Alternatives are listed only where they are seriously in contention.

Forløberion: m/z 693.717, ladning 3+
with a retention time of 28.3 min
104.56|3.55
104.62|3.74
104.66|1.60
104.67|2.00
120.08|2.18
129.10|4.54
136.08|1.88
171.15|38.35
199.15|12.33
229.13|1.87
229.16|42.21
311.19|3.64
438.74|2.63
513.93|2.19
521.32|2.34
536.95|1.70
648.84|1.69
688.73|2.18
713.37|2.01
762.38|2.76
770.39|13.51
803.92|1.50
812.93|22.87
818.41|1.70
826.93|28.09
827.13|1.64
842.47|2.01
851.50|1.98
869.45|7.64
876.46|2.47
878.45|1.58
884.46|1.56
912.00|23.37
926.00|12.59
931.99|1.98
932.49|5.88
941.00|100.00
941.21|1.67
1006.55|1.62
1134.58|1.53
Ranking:
  VVPGRPIPEEYTRENLPL (prob. 85%)
Calculated mass: 2078.1160 Da
Matched intensity: 63%
Source protein: Formate--tetrahydrofolate ligase (fhs, A0A1M6DXT7)
Observed mass: 2078.129 Da
Peptide ends: one end was not made by the enzyme
Residues whose order the peaks leave open: P3-E9, E10-Y11, T12-N15, P17-L18
Assignments: 136.08 immonium Y | 171.15 a2 | 199.15 b2 | 229.16 y2 | 311.19 internal-PGR | 521.32 internal-PGRPI | 803.92 b14-NH3^2+ | 842.47 y7 | 869.45 b15^2+ | 926.00 b16^2+ | 931.99 y16-H2O^2+ | 932.49 y16-NH3^2+ | 941.00 y16^2+ | 1134.58 y9

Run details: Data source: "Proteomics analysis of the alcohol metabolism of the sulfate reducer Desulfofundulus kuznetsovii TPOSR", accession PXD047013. The sample analysed here came from Desulfofundulus sp. TPOSR. The sample: strain: TPOSR (DSM 110707); genome: GCF_011393055.1; material: cells; time: mid-exponential phase. The proteins underwent trypsin digestion. MS/MS on Orbitrap Exploris 480, fragmentation by HCD.